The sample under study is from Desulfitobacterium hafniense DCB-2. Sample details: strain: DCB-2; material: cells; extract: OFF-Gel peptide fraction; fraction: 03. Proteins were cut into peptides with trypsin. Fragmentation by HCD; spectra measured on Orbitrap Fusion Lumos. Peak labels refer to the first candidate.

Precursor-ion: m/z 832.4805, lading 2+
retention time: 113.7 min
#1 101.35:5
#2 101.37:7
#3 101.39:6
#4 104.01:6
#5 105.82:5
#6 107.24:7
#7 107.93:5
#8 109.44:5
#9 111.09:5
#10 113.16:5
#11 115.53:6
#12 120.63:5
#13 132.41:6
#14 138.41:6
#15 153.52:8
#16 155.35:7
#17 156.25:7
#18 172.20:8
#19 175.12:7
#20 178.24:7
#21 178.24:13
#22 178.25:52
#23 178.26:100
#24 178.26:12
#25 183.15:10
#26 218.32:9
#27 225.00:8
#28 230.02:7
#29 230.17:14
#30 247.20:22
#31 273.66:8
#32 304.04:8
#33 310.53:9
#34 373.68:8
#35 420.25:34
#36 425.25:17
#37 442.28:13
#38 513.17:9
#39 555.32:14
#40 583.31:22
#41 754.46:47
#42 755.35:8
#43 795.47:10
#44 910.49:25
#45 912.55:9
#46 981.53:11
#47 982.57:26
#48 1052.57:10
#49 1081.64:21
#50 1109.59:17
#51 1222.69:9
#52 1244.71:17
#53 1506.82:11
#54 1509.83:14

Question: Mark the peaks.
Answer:
mz,ion
175.12,y_1 +R
442.28,y_4 +PLG
754.46,y_8
982.57,y_10 +ID
1081.64,y_11 +V
1244.71,y_12 +Y
420.25,b_1 +[TMT6plex]-W[Trp->Kynurenin]
583.31,b_2 +Y
795.47,b_4 +VI
910.49,b_5 +D
981.53,b_6 +A
1052.57,b_7 +A
1109.59,b_8 +G
1222.69,b_9 +L
425.25,y_4-NH3
555.32,a_2
230.17,intact tag

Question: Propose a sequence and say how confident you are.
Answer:
#1 [TMT6plex]-W[Trp->Kynurenin]YVIDAAGLPLGR | 90%

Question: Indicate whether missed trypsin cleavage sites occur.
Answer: None were missed.

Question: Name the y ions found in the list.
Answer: y1, y4, y8, y10, y11 and y12.

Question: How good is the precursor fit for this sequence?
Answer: m/z calculated: 832.4721. Resulting error: +10.1 ppm.

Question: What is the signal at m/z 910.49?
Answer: The peak at m/z 910.49 comes from b_5, that is, the first 5 residues (WYVID), charge 1+.